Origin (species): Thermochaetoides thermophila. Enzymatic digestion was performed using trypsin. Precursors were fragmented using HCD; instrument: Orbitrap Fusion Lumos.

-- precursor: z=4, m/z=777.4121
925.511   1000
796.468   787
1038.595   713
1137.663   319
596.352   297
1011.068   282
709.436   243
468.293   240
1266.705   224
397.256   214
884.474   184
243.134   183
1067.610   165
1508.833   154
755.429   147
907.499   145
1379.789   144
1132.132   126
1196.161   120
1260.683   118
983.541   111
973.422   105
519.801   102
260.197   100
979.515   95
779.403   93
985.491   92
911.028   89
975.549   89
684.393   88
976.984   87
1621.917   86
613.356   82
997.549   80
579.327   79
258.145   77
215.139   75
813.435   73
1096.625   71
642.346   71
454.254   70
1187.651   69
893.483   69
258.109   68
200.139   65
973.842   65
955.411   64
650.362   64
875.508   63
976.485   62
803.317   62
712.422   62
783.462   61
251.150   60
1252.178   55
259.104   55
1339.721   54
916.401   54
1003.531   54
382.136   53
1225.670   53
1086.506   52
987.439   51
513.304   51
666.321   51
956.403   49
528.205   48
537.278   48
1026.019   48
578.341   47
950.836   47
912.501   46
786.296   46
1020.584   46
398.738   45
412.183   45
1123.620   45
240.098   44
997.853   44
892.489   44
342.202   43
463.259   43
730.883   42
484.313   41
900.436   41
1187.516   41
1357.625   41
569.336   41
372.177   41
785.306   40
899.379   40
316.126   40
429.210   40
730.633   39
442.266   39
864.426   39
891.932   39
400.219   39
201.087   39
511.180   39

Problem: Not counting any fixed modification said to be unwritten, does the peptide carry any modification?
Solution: No, none to report.

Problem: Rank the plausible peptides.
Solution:
1. VASGNGTEQEIAEAKIELEVLESLQAHLK 99%

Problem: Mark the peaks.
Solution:
m/z 260.20: y2
m/z 397.26: y3
m/z 468.29: y4
m/z 596.35: y5
m/z 709.44: y6
m/z 796.47: y7
m/z 398.74: y7^2
m/z 925.51: y8
m/z 463.26: y8^2
m/z 1038.60: y9
m/z 519.80: y9^2
m/z 1137.66: y10
m/z 569.34: y10^2
m/z 1266.71: y11
m/z 1379.79: y12
m/z 1508.83: y13
m/z 1621.92: y14
m/z 875.51: y15^2
m/z 911.03: y16^2
m/z 975.55: y17^2
m/z 1011.07: y18^2
m/z 1067.61: y19^2
m/z 1132.13: y20^2
m/z 1196.16: y21^2
m/z 1260.68: y22^2
m/z 1339.72: y24^2
m/z 893.48: y24^3
m/z 979.52: y27^3
m/z 258.15: b3
m/z 429.21: b5
m/z 973.42: b10
m/z 1086.51: b11
m/z 1357.63: b14
m/z 864.43: b17^2
m/z 985.49: b19^2
m/z 579.33: y5-NH3
m/z 907.50: y8-H2O
m/z 454.25: y8-H2O^2
m/z 1020.58: y9-H2O
m/z 1123.62: y20-NH3^2
m/z 1187.65: y21-NH3^2
m/z 1252.18: y22-NH3^2
m/z 412.18: b5-NH3
m/z 955.41: b10-H2O
m/z 956.40: b10-NH3
m/z 976.49: b19-H2O^2
m/z 976.98: b19-NH3^2
m/z 1026.02: b20-H2O^2
m/z 200.14: int(AK)
m/z 201.09: int(AE)
m/z 215.14: int(EI-CO)
m/z 240.10: int(EQ-H2O)
m/z 243.13: int(EI)
m/z 251.15: int(HL)
m/z 258.11: int(EQ)
m/z 259.10: int(SGN)
m/z 316.13: int(SGNG)
m/z 342.20: int(LEV)
m/z 372.18: int(ELE)
m/z 400.22: int(AEAK)
m/z 442.27: int(EAKI)
m/z 484.31: int(KIEL)

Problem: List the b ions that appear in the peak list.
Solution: b3, b5, b10, b11, b14, b17 and b19.

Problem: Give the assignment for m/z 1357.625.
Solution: You are looking at b14 at m/z 1357.625, which corresponds to the first 14 residues (VASGNGTEQEIAEA), charge 1+.

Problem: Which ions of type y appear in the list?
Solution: y2, y3, y4, y5, y6, y7, y8, y9, y10, y11, y12, y13, y14, y15, y16, y17, y18, y19, y20, y21, y22, y24 and y27.

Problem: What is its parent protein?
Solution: ATP synthase subunit delta, mitochondrial (CTHT_0024170, G0S5B0, Chaetomium thermophilum), residues 137 to 165.